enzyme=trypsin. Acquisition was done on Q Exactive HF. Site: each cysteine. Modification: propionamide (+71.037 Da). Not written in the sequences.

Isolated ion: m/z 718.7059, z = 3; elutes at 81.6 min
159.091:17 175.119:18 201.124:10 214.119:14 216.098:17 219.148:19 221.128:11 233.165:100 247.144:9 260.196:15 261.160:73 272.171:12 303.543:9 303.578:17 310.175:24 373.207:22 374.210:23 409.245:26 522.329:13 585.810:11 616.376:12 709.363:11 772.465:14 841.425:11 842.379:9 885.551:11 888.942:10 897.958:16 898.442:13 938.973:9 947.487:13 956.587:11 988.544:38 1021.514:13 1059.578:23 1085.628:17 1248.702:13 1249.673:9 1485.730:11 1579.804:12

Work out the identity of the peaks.
y2 +YK at 310.175; y3 +V at 409.245; y4 +I at 522.329; y6 +HL at 772.465; y7 +L at 885.551; y8 +A at 956.587; y9 +E at 1085.628; y10 +Y at 1248.702; y13 +DDT at 1579.804; y15++ +NT at 897.958; y16++ +V at 947.487; b2 +IF at 261.160; y15-H2O++ at 888.942; y16-NH3++ at 938.973; a2 at 233.165; int VN at 214.119; int NT at 216.098; int FV-CO at 219.148; int FV at 247.144

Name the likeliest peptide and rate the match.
{"IFVNTDDTYEALHLIVYK": 0.99}

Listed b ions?
b2.

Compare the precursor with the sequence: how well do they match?
The expected m/z is 718.7088, making the error -4.0 ppm.

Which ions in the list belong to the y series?
y2, y3, y4, y6, y7, y8, y9, y10, y13, y15 and y16.